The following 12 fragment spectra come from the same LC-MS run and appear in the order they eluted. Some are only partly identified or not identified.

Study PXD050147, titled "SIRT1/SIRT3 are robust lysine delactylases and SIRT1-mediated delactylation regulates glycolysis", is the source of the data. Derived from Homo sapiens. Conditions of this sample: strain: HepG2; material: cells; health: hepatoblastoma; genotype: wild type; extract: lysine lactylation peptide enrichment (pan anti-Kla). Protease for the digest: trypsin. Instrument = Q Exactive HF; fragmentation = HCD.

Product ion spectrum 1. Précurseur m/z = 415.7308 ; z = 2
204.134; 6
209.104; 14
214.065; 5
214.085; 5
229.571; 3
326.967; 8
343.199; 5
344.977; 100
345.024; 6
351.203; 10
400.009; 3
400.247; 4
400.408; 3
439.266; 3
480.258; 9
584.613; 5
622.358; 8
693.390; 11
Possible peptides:
  HAAK(lac)FGK 90%
Peak identities: 209.104: b2 | 693.390: y6 | 351.203: y3 | 480.258: b4 | 622.358: y5 | 204.134: y2 | 343.199: int(AAK(lac))

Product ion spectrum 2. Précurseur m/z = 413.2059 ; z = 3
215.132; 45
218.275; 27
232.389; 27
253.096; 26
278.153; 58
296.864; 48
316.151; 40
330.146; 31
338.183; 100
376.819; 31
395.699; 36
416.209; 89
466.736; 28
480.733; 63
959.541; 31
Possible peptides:
  K(lac)HGLAHDEMK 40%
  something unlisted 60%
Peak identities: 338.183: b2 | 416.209: b7(2+) | 480.733: b8(2+) | 278.153: y2 | 330.146: y5(2+)

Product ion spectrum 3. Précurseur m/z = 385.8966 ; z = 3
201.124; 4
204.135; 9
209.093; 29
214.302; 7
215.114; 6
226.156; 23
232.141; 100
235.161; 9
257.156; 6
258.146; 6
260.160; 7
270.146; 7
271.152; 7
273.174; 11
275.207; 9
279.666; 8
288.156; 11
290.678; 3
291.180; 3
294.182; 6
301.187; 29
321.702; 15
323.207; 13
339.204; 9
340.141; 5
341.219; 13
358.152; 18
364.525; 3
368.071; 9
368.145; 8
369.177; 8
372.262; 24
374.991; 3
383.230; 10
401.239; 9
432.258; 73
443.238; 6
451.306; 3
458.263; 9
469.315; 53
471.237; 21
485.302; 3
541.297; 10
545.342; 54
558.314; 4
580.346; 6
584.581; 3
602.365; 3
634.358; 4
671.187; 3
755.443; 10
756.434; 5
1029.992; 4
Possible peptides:
  K(lac)SLGTQPPKK 75%
  something unlisted 25%
Peak identities: 469.315: y4 | 372.262: y3 | 323.207: int(PPK) | 288.156: b2 | 755.443: y7 | 541.297: b5-18 | 383.230: b3-18 | 275.207: y2 | 235.161: y4(2+) | 458.263: b4 | 401.239: b3 | 260.160: a2 | 271.152: b5-18(2+) | 270.146: b2-18 | 580.346: y5-17 | 258.146: int(SLG) | 201.124: b3(2+) | 451.306: y4-18 | 290.678: y5-17(2+)

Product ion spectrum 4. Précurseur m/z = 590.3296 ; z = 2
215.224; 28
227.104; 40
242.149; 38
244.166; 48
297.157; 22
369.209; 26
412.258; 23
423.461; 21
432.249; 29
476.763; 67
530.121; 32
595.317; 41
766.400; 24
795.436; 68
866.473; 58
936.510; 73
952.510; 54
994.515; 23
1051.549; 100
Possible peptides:
  KGQASLYGK(lac)R 75%
  something unlisted 25%
Peak identities: 1051.549: y9 | 795.436: y6 | 866.473: y7 | 595.317: y4 | 432.249: y3 | 994.515: y8 | 297.157: b3-17

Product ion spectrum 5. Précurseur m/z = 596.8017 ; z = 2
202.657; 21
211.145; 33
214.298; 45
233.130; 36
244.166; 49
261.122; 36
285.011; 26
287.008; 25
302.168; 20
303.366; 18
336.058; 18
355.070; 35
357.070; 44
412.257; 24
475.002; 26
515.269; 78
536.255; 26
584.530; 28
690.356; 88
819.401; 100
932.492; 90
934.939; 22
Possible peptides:
  YPLESK(lac)NNR 85%
  something unlisted 15%
Peak identities: 819.401: y6 | 932.492: y7 | 690.356: y5 | 515.269: y8(2+) | 233.130: a2 | 261.122: b2 | 211.145: int(PL) | 302.168: y4(2+)

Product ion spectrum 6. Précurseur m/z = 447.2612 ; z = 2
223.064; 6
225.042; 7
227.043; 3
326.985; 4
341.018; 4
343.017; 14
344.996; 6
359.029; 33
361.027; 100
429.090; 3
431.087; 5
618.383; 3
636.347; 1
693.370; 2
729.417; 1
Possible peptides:
  FQTKGIK(lac) 20%
  FQTK(lac)GIK 20%
  something unlisted 60%
The site of the modification is ambiguous.
Peak identities (best match): 618.383: y5 | 729.417: y6-17

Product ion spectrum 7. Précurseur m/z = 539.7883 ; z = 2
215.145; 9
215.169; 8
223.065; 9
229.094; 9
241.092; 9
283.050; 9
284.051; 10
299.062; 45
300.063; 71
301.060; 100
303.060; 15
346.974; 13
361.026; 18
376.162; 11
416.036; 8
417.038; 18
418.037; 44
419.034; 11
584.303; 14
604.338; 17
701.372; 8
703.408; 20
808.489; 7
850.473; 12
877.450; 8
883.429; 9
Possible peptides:
  NNFVAK(lac)ASR 30%
  something unlisted 70%
Peak identities: 703.408: y6 | 604.338: y5 | 850.473: y7 | 376.162: b3 | 229.094: b2

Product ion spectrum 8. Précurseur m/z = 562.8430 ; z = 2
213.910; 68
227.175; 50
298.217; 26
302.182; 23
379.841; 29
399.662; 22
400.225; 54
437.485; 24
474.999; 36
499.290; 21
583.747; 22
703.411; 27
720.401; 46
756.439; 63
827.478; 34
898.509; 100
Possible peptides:
  LLAAGK(lac)VPQR 90%
Peak identities: 898.509: y8 | 756.439: y6 | 400.225: y3 | 227.175: b2 | 827.478: y7 | 298.217: b3 | 499.290: y4

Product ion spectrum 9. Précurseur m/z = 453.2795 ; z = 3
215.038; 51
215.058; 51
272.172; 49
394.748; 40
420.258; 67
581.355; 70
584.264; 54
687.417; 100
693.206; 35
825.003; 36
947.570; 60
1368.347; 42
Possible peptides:
  VPTIFLSK(lac)KPR 25%
  VPTIFLSKK(lac)PR 15%
  something unlisted 60%
The site of the modification is ambiguous.
Peak identities (best match): 687.417: y5 | 581.355: y9(2+) | 420.258: y10(3+) | 947.570: y7 | 272.172: y2

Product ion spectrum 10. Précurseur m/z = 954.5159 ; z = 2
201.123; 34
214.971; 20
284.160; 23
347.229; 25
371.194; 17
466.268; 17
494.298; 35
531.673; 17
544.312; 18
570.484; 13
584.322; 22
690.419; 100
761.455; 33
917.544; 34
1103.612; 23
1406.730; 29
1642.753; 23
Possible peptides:
  TVTSLGVM(ox)ADGVAPVFK(lac)K 40%
  something unlisted 60%
Peak identities: 690.419: y5 | 494.298: y3 | 917.544: y8 | 201.123: b2 | 761.455: y6 | 1406.730: y13 | 347.229: y2 | 1103.612: y10 | 284.160: b3-18 | 544.312: int(PVFK(lac)) | 371.194: b4-18

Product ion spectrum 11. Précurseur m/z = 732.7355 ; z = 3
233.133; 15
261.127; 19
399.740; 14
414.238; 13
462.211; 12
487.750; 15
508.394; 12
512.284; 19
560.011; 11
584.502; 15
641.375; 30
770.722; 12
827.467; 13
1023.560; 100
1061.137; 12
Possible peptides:
  VTQQGLK(lac)M(ox)VVPGLDGAQIPR picked at isotope +1 40%
  something unlisted 60%
Peak identities: 1023.560: y10 | 641.375: y6 | 512.284: y10(2+) | 487.750: b8(2+) | 414.238: b7(2+) | 827.467: b7

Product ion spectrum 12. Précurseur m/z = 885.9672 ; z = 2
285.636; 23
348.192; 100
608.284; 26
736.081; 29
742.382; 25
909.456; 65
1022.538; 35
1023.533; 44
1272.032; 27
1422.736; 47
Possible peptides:
  FK(lac)SEALLSTLTSDASK picked at isotope +1 40%
  something unlisted 60%
Peak identities: 348.192: b2 | 909.456: y9 | 1422.736: y14 | 1023.533: y10 iso1 | 1022.538: y10 | 608.284: y6